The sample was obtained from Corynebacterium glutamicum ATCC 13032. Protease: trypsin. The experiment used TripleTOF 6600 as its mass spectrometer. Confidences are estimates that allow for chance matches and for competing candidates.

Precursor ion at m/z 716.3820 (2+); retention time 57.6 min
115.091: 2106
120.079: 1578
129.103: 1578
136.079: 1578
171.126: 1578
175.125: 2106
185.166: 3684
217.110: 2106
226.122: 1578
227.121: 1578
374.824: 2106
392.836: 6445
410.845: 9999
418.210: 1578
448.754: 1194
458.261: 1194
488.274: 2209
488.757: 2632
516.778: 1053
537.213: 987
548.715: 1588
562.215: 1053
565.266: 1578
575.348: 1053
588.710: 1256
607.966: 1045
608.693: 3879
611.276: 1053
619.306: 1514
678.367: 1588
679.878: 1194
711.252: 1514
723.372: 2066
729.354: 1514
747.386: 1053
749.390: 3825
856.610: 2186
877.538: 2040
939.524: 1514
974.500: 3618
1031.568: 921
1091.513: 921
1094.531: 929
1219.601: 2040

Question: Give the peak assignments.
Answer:
120.08	imm F
185.17	a2
418.21	y3
458.26	b5
565.27	y4
678.37	y5
749.39	y6
974.50	y8
1219.60	y11

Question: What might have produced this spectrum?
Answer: VISTGPQAIFQDR, secure

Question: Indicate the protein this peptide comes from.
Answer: Allophanate hydrolase subunit 2 (Cgl1002, Q8NRP6), residues 5 to 17.

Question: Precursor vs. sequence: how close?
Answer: m/z calculated: 716.3832. Resulting error: -1.6 ppm.

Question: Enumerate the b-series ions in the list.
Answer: b5.